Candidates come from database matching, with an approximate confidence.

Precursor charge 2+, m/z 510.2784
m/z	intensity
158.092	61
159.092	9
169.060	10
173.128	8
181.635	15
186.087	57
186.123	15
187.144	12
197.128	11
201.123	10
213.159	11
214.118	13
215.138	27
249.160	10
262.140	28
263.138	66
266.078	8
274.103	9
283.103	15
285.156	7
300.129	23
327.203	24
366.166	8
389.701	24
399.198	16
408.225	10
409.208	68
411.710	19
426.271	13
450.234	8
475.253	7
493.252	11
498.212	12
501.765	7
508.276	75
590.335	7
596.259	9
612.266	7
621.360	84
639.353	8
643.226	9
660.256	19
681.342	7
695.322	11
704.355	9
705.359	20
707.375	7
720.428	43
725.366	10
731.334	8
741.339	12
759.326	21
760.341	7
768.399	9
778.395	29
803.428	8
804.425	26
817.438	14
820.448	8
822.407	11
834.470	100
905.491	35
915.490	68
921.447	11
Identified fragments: {"158.092": "a(2)", "169.060": "b(2)-NH3", "186.087": "b(2)", "186.123": "int NV-CO", "213.159": "int VI", "214.118": "int NV", "262.140": "y(2)", "283.103": "b(3)-NH3", "285.156": "int ANV", "300.129": "b(3)", "327.203": "int NVI", "399.198": "b(4)", "409.208": "y(3)", "426.271": "int NVIV", "475.253": "int IVFD", "501.765": "precursor-NH3 2+", "508.276": "y(4)", "621.360": "y(5)", "720.428": "y(6)", "817.438": "y(7)-NH3", "834.470": "y(7)"}
Potential peptides:
  NANVIVFDK (99%)
Modified residues: none
Elemental formula: C46H74N12O14
Mass error: -2.4 ppm
Species: Saccharomyces cerevisiae
Precursor neutral mass: 1018.542 Da
Order not shown by the fragments: N1-A2, D8-K9

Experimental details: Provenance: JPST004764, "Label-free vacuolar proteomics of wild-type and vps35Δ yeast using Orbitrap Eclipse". The sample was obtained from Saccharomyces cerevisiae. The study asks which proteins, especially retromer cargoes, accumulate in the vacuole when the retromer subunit Vps35 is missing. Vacuoles were isolated from wild-type and vps35 deletion budding yeast grown to stationary phase and compared by label-free proteomics. The protease here was trypsin. Data were collected with HCD fragmentation on Orbitrap Eclipse.